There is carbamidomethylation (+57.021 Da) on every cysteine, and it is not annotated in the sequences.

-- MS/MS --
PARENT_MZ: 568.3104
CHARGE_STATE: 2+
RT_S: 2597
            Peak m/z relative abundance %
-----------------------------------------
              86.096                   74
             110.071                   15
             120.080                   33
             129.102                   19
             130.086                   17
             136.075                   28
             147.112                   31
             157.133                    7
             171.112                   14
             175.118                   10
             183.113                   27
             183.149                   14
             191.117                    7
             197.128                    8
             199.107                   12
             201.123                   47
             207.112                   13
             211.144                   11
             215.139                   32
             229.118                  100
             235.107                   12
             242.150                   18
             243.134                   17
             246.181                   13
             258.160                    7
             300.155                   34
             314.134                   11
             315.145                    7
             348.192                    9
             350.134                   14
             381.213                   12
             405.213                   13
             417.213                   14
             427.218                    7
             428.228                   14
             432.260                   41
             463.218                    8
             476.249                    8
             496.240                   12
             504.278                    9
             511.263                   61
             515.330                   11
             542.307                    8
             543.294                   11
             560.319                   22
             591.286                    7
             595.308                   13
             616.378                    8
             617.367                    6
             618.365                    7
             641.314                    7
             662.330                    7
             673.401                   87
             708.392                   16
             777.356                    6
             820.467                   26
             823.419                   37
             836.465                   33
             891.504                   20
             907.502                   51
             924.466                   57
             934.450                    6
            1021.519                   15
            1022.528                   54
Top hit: LDAYLQWVK
Match confidence: near certain
Calculated monoisotopic mass: 1134.6073 Da
Share of listed intensity explained: 57%
Bonds covered: 8 of 8
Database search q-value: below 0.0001
Observed mass: 1134.606 Da
Ions assigned: 147.112: y1 +K, 246.181: y2 +V, 432.260: y3 +W, 560.319: y4 +Q, 673.401: y5 +L, 836.465: y6 +Y, 907.502: y7 +A, 1022.528: y8 +D, 229.118: b2 +LD, 300.155: b3 +A, 463.218: b4 +Y, 129.102: y1-H2O, 130.086: y1-NH3, 542.307: y4-H2O, 543.294: y4-NH3, 201.123: a2, 207.112: int AY-CO, 235.107: int AY, 242.150: int LQ, 315.145: int QW, 348.192: int AYL, 350.134: int DAY, 405.213: int YLQ, 428.228: int LQW, 476.249: int AYLQ, 86.096: L/I immonium, 136.075: Y immonium
Probable co-eluting peptide: ELAFGTGLGIR [z=2] - 175.118: y1, 243.134: b2, 515.330: y5, 616.378: y6, 820.467: y8, 891.504: y9

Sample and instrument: Species of origin: Prevotella intermedia ATCC 25611 = DSM 20706. Sample conditions: strain: ATCC 25611; medium: brain-heart infusion and tryptic soy broth with hemin, vitamin K and cysteine; time: 24 h growth. Protein digestion was performed with trypsin. Measured on Orbitrap Fusion Lumos.